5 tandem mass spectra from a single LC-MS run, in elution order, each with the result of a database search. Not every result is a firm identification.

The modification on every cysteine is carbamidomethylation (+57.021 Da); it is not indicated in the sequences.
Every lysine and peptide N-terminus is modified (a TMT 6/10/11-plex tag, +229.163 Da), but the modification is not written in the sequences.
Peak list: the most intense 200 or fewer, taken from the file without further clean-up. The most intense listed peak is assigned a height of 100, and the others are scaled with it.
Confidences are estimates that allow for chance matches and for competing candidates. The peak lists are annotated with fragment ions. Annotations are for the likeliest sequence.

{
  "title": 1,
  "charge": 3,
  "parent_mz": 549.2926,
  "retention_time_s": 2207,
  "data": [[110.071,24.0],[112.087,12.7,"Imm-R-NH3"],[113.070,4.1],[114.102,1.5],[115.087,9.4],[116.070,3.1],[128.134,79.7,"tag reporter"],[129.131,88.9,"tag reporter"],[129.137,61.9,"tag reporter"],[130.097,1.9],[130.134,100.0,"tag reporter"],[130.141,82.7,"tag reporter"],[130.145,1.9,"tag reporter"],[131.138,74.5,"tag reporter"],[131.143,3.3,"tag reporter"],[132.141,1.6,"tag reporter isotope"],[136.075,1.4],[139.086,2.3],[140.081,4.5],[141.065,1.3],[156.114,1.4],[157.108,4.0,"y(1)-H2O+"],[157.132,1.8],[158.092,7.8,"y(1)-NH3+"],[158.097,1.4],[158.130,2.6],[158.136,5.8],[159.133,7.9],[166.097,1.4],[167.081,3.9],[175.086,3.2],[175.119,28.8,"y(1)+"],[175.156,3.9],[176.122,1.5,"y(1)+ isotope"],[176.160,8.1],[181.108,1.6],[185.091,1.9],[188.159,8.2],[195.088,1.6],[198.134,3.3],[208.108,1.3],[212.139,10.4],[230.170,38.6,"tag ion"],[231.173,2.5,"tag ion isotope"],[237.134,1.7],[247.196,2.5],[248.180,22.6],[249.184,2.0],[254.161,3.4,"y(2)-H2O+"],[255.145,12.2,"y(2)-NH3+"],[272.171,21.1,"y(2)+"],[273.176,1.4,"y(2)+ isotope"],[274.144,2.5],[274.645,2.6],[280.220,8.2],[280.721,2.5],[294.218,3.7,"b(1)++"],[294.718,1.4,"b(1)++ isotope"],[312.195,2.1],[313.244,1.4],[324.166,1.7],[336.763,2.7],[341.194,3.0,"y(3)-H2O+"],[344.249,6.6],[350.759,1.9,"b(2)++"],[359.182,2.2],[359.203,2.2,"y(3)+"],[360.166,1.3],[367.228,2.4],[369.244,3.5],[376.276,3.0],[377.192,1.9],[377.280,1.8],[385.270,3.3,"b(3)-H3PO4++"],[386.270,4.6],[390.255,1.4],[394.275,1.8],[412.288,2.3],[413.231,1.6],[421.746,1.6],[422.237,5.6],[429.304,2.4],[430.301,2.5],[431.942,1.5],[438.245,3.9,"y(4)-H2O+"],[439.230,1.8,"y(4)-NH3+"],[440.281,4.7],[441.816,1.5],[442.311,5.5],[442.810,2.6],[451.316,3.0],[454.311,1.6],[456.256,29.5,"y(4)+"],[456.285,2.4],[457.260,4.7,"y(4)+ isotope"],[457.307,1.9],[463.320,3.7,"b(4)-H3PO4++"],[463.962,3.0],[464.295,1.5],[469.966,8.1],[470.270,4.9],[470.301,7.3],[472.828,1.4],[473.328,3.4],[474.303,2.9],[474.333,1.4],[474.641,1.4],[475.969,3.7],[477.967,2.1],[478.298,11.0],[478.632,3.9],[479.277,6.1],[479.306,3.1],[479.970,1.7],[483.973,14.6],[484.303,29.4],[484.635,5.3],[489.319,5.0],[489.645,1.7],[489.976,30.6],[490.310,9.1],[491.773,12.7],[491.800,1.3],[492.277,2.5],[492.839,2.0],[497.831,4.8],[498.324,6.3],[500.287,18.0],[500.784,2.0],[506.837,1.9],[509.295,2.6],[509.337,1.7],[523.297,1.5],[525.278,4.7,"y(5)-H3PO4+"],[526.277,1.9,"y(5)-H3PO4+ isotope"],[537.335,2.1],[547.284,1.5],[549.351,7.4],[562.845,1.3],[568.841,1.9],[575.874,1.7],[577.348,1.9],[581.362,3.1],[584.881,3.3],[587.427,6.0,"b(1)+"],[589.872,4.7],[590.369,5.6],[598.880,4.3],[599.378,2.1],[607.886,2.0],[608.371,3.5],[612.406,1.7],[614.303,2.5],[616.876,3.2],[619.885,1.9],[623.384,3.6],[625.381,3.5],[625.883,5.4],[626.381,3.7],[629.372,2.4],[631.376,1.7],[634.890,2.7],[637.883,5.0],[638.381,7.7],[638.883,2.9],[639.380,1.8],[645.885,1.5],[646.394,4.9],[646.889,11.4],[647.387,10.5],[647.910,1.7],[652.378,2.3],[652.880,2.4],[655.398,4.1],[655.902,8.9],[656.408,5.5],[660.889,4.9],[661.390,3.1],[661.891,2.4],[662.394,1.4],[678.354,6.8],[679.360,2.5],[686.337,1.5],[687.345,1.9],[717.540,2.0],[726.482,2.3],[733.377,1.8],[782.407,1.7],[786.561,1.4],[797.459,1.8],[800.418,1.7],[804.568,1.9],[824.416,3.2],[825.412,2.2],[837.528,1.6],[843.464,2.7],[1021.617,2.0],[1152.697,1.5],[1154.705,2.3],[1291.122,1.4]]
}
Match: KLS[Phospho]RS[Phospho]PSPR [90%] / KLS[Phospho]RSPS[Phospho]PR [10%]
Same sequence; the site is what is uncertain.
Monoisotopic mass: 1644.8520 Da
Taxon: Homo sapiens
Measured neutral mass: 1644.856 Da

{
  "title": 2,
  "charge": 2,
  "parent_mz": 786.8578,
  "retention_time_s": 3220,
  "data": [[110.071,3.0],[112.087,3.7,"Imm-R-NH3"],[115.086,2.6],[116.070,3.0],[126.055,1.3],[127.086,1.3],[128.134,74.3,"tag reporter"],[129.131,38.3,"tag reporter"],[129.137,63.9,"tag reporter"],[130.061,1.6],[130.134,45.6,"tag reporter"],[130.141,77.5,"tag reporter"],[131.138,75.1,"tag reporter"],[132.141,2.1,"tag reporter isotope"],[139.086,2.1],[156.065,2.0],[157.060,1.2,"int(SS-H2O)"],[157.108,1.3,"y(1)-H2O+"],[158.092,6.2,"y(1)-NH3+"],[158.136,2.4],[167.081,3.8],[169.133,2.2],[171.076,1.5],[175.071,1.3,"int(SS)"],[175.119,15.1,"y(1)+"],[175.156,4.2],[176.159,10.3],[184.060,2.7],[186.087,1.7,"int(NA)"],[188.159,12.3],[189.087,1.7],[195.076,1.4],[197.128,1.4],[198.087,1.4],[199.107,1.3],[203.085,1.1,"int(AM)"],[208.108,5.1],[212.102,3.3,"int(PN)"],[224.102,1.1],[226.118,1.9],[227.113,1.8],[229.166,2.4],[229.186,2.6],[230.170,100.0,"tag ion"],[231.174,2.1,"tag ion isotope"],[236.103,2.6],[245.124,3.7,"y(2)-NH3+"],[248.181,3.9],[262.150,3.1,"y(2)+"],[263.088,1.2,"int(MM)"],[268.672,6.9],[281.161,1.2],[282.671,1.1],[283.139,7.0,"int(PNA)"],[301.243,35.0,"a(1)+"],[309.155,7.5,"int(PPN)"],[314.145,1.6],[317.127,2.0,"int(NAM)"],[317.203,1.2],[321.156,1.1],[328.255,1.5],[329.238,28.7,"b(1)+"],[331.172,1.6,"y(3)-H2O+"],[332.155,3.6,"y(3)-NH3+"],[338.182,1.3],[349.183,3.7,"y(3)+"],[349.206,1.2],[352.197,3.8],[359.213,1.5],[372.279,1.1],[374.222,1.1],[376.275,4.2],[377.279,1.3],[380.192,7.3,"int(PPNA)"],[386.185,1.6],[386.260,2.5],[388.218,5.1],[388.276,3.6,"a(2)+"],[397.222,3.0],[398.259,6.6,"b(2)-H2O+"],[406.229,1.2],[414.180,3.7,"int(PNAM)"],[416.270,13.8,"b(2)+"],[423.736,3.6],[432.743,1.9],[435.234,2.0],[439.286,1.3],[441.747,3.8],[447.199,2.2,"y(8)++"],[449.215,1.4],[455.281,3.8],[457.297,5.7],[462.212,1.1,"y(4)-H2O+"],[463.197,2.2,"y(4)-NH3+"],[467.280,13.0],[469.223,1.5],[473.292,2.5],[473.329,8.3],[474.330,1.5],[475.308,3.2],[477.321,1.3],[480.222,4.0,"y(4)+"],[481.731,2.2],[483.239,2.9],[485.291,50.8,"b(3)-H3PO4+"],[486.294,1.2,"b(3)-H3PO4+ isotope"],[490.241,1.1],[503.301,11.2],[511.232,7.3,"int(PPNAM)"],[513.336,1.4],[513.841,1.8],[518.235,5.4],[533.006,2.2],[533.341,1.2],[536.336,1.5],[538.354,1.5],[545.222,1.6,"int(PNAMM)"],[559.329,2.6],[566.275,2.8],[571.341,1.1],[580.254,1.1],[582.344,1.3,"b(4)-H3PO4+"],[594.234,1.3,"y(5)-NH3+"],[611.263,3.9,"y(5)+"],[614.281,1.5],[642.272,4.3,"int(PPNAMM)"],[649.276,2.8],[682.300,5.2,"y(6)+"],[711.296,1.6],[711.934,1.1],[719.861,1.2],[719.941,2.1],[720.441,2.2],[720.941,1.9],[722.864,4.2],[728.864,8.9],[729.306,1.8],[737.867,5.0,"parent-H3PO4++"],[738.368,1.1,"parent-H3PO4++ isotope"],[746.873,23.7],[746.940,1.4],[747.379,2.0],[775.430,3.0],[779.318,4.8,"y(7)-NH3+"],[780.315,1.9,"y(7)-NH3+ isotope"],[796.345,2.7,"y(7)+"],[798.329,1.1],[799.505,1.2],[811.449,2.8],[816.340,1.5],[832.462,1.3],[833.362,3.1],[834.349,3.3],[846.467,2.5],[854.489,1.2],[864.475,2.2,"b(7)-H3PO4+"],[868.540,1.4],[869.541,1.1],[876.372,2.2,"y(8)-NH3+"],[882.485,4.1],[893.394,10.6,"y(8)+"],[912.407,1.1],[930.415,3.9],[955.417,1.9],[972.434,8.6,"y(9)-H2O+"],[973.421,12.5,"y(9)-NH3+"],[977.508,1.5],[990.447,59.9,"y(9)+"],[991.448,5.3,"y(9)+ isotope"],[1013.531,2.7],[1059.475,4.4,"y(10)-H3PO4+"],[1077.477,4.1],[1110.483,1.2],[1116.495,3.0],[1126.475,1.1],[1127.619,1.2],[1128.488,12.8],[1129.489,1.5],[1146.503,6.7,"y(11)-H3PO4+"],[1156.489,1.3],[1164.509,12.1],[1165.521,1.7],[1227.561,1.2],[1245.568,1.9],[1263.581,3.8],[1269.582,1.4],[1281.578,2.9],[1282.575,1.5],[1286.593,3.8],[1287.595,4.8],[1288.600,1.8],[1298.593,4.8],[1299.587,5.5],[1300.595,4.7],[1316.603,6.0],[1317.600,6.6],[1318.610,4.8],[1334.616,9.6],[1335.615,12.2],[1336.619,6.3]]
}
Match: VSS[Phospho]PPNAMMSSR [95%]
Monoisotopic mass: 1571.7040 Da
Taxon: Homo sapiens
Measured neutral mass: 1571.701 Da

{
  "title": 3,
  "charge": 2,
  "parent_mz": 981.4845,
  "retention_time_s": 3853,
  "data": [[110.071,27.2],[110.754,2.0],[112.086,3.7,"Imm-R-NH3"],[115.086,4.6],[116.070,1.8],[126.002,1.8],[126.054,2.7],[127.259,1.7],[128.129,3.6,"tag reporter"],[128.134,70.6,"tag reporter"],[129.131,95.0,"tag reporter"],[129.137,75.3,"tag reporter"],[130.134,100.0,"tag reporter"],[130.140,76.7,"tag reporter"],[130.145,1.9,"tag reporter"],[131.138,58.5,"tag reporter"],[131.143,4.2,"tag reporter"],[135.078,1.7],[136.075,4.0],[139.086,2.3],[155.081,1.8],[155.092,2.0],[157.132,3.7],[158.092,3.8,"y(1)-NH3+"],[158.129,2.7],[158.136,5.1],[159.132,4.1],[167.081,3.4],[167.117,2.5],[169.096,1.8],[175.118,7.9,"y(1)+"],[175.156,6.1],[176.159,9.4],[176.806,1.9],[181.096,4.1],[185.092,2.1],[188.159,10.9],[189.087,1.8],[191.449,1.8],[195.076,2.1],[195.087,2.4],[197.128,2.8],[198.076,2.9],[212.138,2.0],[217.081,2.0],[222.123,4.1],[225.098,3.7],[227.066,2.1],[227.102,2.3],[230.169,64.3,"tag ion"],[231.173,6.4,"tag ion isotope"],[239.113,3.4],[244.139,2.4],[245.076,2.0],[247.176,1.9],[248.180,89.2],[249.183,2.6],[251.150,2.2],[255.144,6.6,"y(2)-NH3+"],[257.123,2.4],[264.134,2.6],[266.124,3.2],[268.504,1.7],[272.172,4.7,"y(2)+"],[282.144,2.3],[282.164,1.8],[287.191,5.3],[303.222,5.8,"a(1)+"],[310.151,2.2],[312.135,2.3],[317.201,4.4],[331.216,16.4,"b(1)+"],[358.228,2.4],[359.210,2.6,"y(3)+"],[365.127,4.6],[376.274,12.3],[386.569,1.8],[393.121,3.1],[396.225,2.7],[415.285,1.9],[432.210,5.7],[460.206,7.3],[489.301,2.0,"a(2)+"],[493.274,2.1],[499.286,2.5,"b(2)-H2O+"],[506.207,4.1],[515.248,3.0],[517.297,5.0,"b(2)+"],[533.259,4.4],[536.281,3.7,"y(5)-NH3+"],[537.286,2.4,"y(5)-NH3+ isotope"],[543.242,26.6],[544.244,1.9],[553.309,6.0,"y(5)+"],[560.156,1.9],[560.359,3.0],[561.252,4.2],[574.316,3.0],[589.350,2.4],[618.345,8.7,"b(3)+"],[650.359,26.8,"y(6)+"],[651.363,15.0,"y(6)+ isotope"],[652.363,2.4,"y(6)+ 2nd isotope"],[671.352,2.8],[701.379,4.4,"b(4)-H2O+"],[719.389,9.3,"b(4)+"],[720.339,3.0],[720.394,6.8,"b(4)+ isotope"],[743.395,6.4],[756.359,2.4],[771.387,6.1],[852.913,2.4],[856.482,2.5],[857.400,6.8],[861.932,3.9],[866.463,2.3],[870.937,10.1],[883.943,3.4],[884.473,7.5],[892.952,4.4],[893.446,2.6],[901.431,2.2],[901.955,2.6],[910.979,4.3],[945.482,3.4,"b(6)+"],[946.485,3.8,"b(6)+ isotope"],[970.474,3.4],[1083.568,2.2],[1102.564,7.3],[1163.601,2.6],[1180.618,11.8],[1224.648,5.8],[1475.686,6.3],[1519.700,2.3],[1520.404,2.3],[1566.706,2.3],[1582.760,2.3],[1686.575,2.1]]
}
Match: TWTTPEVTS[Phospho]PPPSPR [70%] / TWTTPEVT[Phospho]SPPPSPR [15%] / TWTT[Phospho]PEVTSPPPSPR [10%]
Same sequence; the site is what is uncertain.
Taxon: Homo sapiens
Measured neutral mass: 1960.954 Da

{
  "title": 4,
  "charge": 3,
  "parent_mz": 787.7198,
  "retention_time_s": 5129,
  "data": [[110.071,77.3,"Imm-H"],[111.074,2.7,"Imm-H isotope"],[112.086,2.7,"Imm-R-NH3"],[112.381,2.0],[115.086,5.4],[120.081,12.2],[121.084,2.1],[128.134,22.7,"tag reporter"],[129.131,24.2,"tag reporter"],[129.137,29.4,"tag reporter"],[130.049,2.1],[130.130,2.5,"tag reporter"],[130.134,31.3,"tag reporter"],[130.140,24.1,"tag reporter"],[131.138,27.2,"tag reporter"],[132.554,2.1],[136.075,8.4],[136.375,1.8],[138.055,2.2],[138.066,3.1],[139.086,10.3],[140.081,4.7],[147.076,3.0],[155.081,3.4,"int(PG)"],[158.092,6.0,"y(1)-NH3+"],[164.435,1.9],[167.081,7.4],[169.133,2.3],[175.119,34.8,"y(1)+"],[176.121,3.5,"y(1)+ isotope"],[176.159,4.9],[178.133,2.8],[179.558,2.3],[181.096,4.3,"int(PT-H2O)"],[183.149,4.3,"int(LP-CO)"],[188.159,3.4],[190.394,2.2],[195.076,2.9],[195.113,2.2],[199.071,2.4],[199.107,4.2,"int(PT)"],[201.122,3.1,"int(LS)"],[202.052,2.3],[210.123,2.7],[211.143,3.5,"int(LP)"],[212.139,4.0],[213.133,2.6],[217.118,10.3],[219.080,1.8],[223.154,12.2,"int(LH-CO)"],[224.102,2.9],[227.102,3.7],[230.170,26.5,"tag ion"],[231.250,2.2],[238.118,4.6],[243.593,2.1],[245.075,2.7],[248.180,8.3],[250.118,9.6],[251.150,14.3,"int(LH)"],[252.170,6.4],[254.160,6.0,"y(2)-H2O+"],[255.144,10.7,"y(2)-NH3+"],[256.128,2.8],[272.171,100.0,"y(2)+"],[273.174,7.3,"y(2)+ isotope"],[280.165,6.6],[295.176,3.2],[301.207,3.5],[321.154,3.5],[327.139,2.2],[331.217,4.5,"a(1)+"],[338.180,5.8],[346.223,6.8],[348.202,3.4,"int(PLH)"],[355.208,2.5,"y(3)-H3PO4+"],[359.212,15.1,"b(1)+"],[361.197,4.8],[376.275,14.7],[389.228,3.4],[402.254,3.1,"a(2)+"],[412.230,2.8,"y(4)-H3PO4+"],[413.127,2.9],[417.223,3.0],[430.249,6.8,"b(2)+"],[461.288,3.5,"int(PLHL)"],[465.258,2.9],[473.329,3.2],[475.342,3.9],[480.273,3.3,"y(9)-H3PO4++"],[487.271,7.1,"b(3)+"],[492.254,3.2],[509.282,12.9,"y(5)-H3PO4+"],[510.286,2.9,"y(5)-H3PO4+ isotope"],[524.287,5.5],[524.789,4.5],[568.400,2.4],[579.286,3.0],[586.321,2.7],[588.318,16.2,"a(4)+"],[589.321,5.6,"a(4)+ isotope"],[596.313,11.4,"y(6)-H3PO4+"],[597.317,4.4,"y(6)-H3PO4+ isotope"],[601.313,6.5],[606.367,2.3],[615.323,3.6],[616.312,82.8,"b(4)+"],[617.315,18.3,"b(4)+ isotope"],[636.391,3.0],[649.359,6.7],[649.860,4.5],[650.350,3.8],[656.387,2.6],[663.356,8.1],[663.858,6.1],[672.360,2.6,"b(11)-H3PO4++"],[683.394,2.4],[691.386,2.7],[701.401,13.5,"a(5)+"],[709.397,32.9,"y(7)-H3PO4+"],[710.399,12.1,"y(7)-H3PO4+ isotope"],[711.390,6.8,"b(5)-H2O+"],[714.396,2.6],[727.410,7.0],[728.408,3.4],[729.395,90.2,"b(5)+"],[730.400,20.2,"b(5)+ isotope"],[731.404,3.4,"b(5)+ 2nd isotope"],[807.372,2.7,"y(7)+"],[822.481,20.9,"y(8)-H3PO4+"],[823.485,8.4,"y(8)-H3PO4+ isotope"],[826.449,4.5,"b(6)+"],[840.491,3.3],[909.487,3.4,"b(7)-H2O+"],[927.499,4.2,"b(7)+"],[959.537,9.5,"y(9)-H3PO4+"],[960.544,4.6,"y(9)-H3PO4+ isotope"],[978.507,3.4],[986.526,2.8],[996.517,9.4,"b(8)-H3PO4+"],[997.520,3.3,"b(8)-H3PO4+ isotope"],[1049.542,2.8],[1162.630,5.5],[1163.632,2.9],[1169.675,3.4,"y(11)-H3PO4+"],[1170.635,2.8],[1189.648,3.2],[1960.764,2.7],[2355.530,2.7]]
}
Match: EAGELPTS[Phospho]PLHLLSPGT[Phospho]PR [90%] / EAGELPTS[Phospho]PLHLLS[Phospho]PGTPR [10%]
Same sequence; the site is what is uncertain.
Monoisotopic mass: 2360.1381 Da
Taxon: Homo sapiens
Measured neutral mass: 2360.138 Da

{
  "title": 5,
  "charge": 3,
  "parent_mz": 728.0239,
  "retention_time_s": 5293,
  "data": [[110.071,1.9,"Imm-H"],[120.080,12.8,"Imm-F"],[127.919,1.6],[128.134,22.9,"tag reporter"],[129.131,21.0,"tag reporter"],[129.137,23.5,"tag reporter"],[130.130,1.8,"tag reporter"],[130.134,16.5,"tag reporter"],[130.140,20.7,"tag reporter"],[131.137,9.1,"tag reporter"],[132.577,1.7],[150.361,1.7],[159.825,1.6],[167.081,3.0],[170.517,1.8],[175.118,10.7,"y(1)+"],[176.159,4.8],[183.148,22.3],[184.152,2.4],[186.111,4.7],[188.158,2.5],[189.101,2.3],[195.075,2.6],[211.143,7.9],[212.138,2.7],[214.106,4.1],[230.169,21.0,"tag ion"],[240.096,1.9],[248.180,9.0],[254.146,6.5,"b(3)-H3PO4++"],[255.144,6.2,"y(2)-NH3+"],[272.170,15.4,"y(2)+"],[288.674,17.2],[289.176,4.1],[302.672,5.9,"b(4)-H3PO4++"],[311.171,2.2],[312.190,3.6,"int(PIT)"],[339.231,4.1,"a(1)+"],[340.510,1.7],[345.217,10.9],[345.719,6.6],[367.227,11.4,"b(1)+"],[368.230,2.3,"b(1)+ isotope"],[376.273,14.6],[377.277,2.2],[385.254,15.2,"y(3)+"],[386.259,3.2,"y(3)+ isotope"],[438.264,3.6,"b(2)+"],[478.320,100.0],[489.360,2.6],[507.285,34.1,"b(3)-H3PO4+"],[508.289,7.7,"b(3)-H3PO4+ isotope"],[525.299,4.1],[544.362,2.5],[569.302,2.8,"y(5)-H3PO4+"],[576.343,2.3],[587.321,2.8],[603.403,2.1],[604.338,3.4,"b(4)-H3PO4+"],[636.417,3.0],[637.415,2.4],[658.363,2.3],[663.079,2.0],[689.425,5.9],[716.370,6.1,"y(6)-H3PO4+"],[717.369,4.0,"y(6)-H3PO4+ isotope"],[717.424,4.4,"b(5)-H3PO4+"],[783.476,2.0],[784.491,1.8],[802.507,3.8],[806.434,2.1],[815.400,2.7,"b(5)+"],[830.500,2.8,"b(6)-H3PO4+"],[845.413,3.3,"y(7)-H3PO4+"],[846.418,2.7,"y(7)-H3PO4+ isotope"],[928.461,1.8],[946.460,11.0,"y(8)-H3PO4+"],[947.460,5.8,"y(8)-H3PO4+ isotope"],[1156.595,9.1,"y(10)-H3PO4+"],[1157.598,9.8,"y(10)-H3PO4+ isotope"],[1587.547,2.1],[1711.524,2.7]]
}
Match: HAS[Phospho]PILPITEFS[Phospho]DIPR [90%] / HAS[Phospho]PILPIT[Phospho]EFSDIPR [5%]
Same sequence; the site is what is uncertain.
Monoisotopic mass: 2181.0475 Da
Taxon: Homo sapiens
Measured neutral mass: 2181.050 Da

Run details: The sample material stems from Homo sapiens. Recorded for this sample: strain: KKU-100; material: biliary tract cancer cells; extract: IMAC phosphopeptide enrichment. Enzyme used for proteolysis: trypsin. Which instrument? Q Exactive.